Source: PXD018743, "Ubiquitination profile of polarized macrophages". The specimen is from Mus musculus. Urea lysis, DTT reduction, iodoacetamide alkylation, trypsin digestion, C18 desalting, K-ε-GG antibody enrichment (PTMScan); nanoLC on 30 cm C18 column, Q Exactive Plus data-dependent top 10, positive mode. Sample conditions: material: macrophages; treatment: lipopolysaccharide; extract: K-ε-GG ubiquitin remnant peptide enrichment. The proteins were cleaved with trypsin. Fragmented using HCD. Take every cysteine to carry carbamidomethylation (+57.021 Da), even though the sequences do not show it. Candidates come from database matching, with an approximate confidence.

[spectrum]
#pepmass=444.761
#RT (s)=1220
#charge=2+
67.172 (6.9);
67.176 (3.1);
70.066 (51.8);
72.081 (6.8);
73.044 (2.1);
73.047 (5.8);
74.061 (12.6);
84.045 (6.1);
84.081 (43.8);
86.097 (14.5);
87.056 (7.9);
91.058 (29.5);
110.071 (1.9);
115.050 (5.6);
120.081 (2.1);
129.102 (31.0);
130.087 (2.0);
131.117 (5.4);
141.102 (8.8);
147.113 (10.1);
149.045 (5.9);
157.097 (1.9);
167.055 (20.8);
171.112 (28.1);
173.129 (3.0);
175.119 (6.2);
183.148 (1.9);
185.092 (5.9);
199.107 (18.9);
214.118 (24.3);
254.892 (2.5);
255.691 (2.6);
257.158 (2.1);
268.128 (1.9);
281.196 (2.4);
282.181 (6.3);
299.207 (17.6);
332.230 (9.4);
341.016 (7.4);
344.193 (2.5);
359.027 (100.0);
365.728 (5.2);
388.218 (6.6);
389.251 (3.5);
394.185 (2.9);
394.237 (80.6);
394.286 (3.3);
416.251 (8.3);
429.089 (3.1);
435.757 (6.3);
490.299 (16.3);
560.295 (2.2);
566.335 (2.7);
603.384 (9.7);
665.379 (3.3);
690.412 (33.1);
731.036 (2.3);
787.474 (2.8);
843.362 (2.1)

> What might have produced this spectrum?
TPSLTK(+114.04)K
Confidence: very high, 99%
Lower-ranked matches: none found

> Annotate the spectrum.
* 147.113 = y1 +K
* 389.251 = y2 +K(+114.04)
* 490.299 = y3 +T
* 603.384 = y4 +L
* 690.412 = y5 +S
* 787.474 = y6 +P
* 394.237 = y6(2+)
* 199.107 = b2 +TP
* 129.102 = y1-H2O
* 130.087 = y1-NH3
* 268.128 = b3-H2O
* 74.061 = a1
* 171.112 = a2
* 435.757 = precursor-H2O(2+)
* 157.097 = internal PS-CO
* 185.092 = internal PS
* 344.193 = internal TK(+114.04)
* 70.066 = Imm-P
* 84.081 = Imm-K-NH3
* 86.097 = Imm-L/I